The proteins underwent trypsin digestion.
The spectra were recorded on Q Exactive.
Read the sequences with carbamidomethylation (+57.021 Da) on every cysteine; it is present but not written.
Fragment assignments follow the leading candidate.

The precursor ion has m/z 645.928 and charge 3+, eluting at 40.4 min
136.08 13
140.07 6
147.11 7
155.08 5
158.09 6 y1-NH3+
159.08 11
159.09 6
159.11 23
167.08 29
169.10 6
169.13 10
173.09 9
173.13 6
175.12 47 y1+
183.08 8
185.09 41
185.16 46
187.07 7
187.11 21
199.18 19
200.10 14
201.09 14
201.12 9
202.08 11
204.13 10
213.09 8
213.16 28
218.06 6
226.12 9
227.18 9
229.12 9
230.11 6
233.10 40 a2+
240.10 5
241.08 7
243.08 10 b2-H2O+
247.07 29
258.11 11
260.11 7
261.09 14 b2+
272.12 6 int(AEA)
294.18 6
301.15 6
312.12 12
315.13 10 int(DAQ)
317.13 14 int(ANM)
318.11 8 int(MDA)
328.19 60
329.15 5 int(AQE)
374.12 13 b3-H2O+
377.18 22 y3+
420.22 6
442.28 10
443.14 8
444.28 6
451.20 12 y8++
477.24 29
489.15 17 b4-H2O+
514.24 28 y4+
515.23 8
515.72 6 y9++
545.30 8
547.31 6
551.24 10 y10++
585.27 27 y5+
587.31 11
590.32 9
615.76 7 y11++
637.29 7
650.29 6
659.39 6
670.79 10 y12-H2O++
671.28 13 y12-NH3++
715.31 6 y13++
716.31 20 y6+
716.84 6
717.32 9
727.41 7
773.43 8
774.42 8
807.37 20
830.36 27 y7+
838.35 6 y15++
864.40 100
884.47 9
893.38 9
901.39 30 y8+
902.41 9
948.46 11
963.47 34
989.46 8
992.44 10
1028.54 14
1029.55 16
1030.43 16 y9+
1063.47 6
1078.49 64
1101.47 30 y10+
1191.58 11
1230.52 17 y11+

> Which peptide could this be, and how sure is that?
EMMDAQEAEANMAHSDR, 0.99

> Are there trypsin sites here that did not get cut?
Missed cleavages: none.

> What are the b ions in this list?
b2.

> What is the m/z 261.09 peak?
The peak at m/z 261.09 is the ion b2+, which here means the first 2 residues (EM), charge 1+.